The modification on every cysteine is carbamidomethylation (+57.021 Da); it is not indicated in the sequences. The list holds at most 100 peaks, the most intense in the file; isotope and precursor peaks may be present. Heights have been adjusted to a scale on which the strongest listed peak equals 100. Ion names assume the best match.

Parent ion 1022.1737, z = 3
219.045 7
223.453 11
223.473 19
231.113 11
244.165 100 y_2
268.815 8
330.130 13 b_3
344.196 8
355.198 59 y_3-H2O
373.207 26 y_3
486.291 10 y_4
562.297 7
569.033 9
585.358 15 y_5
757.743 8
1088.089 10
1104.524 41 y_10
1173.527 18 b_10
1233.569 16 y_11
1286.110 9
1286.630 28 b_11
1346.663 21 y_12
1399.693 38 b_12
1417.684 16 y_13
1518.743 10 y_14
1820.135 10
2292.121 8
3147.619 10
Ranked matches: {"VDDIKPENFDLIFTALESDDAMVIEPK": "99%"}
Elemental formula: C137H214N30O47S | Bond coverage: 13 of 26 | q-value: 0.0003 | Protein: aspartate-semialdehyde dehydrogenase (asd, A0A060HJF8) | Location: 75-101 | Organism: Nitrososphaera viennensis | Observed mass: 3063.499 Da

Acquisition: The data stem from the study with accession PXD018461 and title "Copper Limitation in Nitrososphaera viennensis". The sample was sourced from Nitrososphaera viennensis EN76. Sample details: strain: EN76; material: cells; treatment: copper limitation (TETA chelator); time: 13 days; extract: TRIzol protein extract. Enzymatic digestion was performed using trypsin. For these measurements the instrument was Q Exactive Plus. Multiply charged fragments may be listed at their singly charged m/z, since the data were charge-deconvoluted.